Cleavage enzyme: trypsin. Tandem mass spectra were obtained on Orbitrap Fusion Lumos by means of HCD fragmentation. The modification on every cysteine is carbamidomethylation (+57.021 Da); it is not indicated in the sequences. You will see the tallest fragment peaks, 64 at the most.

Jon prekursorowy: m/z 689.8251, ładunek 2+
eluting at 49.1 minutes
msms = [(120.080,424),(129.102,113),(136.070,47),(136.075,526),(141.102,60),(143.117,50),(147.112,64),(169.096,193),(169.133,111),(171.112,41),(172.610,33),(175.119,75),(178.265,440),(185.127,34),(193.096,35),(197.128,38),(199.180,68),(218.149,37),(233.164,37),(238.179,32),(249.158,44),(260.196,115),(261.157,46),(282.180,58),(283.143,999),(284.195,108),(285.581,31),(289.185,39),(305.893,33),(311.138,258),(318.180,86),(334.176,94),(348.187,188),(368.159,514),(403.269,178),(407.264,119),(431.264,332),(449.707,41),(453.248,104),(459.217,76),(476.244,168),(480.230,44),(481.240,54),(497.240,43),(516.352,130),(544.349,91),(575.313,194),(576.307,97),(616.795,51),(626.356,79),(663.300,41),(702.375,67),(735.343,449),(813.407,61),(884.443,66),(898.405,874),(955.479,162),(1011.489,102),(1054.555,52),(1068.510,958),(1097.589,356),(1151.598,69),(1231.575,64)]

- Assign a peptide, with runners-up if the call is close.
  * VAYFYCLSNNK, 98%

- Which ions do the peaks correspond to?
  immonium F (120.080) | y1-H2O (129.102) | immonium Y (136.075) | a2 (143.117) | y1 (147.112) | b2 (171.112) | y2 (261.157) | b3 (334.176) | y7 2+ (449.707) | a4 (453.248) | b4 (481.240) | y5 (575.313) | y6 (735.343) | y7 (898.405)